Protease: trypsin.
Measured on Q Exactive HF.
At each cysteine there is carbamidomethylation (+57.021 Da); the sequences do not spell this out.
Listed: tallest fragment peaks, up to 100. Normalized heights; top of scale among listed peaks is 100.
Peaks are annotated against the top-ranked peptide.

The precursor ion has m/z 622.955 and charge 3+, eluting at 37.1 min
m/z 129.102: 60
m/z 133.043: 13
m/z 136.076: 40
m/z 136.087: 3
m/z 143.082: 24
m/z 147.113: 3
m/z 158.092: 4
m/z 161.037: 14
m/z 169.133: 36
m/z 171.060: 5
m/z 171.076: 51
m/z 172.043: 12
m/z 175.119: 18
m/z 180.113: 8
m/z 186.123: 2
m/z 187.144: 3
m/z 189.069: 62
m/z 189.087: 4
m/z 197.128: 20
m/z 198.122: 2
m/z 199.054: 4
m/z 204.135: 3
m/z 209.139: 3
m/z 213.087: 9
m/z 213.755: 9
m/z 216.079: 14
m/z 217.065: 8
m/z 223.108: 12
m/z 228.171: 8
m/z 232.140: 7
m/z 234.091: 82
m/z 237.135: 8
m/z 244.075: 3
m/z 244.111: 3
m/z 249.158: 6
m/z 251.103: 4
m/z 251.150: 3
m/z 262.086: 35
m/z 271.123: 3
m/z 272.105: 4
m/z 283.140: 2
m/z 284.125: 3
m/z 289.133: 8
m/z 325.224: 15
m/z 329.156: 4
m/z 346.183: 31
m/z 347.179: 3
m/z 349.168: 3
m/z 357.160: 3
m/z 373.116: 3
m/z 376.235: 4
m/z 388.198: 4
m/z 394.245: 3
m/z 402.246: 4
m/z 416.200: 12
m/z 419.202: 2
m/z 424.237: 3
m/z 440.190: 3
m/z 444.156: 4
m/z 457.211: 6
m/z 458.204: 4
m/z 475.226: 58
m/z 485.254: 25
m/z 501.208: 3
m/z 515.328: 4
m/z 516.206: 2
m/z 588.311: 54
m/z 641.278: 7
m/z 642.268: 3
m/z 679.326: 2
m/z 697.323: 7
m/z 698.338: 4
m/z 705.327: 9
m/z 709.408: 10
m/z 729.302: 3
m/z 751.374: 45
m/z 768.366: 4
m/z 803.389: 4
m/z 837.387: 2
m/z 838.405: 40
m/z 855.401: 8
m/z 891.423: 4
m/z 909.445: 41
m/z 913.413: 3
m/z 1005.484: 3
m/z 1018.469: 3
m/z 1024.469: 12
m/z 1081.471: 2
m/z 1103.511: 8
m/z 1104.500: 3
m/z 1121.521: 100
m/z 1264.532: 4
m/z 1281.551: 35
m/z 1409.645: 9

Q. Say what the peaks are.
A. 175.12 -> y1 +R; 232.14 -> y2 +G; 346.18 -> y3 +N; 475.23 -> y4 +E; 588.31 -> y5 +I; 751.37 -> y6 +Y; 838.41 -> y7 +S; 909.45 -> y8 +A; 1024.47 -> y9 +D; 1121.52 -> y10 +P; 1281.55 -> y11 +C; 641.28 -> y11(2+); 1409.65 -> y12 +K; 705.33 -> y12(2+); 803.39 -> y14(2+) +PV; 262.09 -> b2 +CT; 458.20 -> b4 +PV; 158.09 -> y1-NH3; 329.16 -> y3-NH3; 457.21 -> y4-H2O; 891.42 -> y8-H2O; 1103.51 -> y10-H2O; 1104.50 -> y10-NH3; 1264.53 -> y11-NH3; 244.08 -> b2-H2O; 729.30 -> b6-NH3; 133.04 -> a1; 234.09 -> a2; 169.13 -> PV-CO internal; 197.13 -> PV internal; 213.09 -> PD internal; 223.11 -> SY-CO internal; 228.17 -> VK internal; 251.10 -> SY internal; 284.13 -> PDA internal; 289.13 -> KC internal; 325.22 -> PVK internal; 373.12 -> CPD internal; 388.20 -> VKC internal; 444.16 -> CPDA internal; 485.25 -> PVKC internal; 136.08 -> immonium Y

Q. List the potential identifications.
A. CTPVKCPDASYIENGR (confident)

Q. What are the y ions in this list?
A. y1, y2, y3, y4, y5, y6, y7, y8, y9, y10, y11, y12 and y14.

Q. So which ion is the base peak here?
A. The m/z 1121.521 peak is y10, meaning the last 10 residues (PDASYIENGR), charge 1+.